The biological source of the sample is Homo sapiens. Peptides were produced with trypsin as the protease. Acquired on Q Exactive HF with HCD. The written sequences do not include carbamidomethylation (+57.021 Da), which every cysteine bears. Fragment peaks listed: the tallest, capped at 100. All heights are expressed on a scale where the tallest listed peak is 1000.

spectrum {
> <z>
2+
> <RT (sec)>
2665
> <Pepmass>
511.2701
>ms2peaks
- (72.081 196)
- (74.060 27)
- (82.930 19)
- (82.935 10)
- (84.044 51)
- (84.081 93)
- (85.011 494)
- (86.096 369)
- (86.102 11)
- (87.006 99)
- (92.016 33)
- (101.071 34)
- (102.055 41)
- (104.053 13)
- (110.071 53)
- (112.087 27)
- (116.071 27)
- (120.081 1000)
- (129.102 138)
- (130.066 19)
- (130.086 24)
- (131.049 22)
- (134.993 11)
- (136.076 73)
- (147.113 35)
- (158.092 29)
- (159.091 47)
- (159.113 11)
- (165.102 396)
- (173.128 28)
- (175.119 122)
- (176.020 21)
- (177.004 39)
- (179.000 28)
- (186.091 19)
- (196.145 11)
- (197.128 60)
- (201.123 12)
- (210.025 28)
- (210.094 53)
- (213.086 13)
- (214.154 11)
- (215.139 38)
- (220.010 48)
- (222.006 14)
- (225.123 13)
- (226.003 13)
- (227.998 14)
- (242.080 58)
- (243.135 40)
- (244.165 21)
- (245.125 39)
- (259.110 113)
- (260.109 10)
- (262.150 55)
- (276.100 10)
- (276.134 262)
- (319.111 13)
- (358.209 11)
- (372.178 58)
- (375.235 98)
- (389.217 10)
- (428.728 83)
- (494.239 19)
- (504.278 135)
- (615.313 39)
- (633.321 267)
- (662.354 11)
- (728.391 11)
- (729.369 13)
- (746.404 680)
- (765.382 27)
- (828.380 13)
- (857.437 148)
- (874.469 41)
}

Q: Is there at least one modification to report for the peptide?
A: Modifications to report: none.

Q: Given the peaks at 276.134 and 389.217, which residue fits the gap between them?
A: The difference is 113.083, which corresponds to leucine or isoleucine (L/I), residue mass 113.084.

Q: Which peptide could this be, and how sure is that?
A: FQLEEISR
Estimated probability: 99%

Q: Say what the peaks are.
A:
- immonium E-H2O, 84.044
- immonium L/I, 86.096
- immonium Q, 101.071
- immonium E, 102.055
- immonium R-NH3, 112.087
- immonium F, 120.081
- y1-NH3+, 158.092
- int. IS-CO, 173.128
- y1+, 175.119
- int. IS, 201.123
- int. LE-CO, 215.139
- int. LE-H2O, 225.123
- int. LE, 243.135
- y2-NH3+, 245.125
- b2-NH3+, 259.110
- y2+, 262.150
- b2+, 276.134
- y3-NH3+, 358.209
- int. LEE, 372.178
- y3+, 375.235
- b3+, 389.217
- y7-H2O++, 428.728
- y4+, 504.278
- y5-H2O+, 615.313
- y5+, 633.321
- y6-H2O+, 728.391
- y6+, 746.404
- y7-NH3+, 857.437
- y7+, 874.469

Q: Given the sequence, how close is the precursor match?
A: The theoretical m/z is 511.2693, which gives an error of +1.6 ppm.

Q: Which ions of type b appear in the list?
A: b2 and b3.

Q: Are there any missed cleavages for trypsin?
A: No.